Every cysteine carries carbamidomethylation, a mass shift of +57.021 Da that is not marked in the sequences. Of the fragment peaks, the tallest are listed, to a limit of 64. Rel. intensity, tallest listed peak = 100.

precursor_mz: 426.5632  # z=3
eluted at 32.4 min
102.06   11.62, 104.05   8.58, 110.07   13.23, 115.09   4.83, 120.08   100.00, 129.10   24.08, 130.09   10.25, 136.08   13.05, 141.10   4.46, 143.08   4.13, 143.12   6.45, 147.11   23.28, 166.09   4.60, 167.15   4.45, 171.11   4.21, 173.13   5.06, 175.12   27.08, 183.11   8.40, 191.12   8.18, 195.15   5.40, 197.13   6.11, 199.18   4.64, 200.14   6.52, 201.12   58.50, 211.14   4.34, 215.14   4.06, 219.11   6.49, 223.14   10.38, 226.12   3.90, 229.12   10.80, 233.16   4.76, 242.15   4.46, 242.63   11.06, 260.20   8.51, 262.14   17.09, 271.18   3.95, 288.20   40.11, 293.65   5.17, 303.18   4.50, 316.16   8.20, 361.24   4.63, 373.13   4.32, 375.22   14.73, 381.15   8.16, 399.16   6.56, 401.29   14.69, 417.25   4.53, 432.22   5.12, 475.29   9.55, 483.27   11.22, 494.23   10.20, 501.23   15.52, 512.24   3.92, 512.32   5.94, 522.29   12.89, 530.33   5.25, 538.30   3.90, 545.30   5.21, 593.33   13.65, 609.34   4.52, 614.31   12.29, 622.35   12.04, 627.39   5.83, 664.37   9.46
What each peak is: 102.06 = imm. E; 120.08 = imm. F; 129.10 = y1-H2O; 130.09 = y1-NH3; 147.11 = y1; 226.12 = b2-NH3; 262.14 = y2; 373.13 = internal NEE; 375.22 = y3; 501.23 = b4; 522.29 = y4; 593.33 = y5; 614.31 = b5; 664.37 = y6
Sequence: KNEEIAAFLDK
Estimated confidence: 99%
Molecular formula: C57H92N14O19; Matched intensity: 38%; Backbone bonds with an ion: 7 of 10; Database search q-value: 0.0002; Precursor neutral mass: 1276.668 Da; Order not shown by the fragments: K1-E4

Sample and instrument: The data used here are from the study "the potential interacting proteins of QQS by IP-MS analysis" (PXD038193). The sample under study is from Arabidopsis thaliana. The sample: material: anthers; time: flower stage 12-15; genotype: wild type; extract: anti-FLAG immunoprecipitation. Proteins were proteolysed with trypsin. Fragment spectra were generated by HCD and measured on LTQ.